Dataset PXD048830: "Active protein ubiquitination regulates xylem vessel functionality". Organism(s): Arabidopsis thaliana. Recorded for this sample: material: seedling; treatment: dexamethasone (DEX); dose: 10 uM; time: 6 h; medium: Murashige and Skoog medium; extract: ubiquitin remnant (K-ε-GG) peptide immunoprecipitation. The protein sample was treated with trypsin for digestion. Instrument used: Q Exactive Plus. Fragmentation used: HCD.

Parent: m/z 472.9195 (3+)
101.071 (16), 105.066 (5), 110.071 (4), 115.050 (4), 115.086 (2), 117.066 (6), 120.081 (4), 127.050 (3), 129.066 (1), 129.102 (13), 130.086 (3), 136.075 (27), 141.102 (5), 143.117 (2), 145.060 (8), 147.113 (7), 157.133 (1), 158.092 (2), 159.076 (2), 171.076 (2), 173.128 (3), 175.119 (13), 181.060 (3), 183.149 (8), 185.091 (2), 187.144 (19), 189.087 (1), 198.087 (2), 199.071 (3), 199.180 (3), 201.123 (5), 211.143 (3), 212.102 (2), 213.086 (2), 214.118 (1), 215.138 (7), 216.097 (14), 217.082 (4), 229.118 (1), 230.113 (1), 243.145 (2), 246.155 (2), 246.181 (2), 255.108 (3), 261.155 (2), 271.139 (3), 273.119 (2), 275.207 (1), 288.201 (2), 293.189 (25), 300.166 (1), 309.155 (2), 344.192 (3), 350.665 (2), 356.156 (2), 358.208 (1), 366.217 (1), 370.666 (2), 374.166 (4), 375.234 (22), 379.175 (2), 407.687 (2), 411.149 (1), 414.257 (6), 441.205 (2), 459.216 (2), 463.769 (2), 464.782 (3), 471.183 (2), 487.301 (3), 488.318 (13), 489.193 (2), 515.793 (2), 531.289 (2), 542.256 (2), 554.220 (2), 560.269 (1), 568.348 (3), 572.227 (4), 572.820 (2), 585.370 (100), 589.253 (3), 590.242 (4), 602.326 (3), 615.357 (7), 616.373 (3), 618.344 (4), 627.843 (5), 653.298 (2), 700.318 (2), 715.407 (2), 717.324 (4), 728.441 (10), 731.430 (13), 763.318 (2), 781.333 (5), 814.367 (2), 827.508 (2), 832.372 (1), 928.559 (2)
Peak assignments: y5 = 585.370; y5++ = 293.189; y3 = 375.234; Imm-Q = 101.071; SQ internal = 216.097; y1 = 175.119; y4 = 488.318; PI-CO internal = 183.149; b2 = 145.060; a2 = 117.066; y6++ = 414.257; y10-H2O++ = 627.843; IS internal = 201.123; b6 = 590.242; b6-H2O = 572.227; TD internal = 217.082; b4 = 374.166; b2-H2O = 127.050; y5-NH3 = 568.348; TD-H2O internal = 199.071; IS-CO internal = 173.128; TK[+114.0429] internal = 344.192; b3-H2O = 255.108; y7++ = 464.782; PI internal = 211.143; y2 = 288.201; y9++ = 572.820; DTK[+114.0429] internal = 459.216; b7-H2O++ = 407.687; b5-H2O = 471.183; DTK[+114.0429]-H2O internal = 441.205; y7 = 928.559; b3 = 273.119; y1-NH3 = 158.092; y6 = 827.508; b4-H2O = 356.156; SQ-H2O internal = 198.087; QT-H2O internal = 212.102; b7-H2O = 814.367; b5 = 489.193; b7 = 832.372; y3-NH3 = 358.208; TDTK[+114.0429] internal = 560.269; TD-CO internal = 189.087; QT internal = 230.113
Likeliest peptide: GSQTDTK[+114.0429]PISLR
P(correct): 99%
Elemental formula: C58H101N19O22
Calculated monoisotopic mass: 1415.7369 Da
Error: -0.1 ppm
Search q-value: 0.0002
Measured neutral mass: 1415.737 Da
Residues the ladder does not order: G1-S2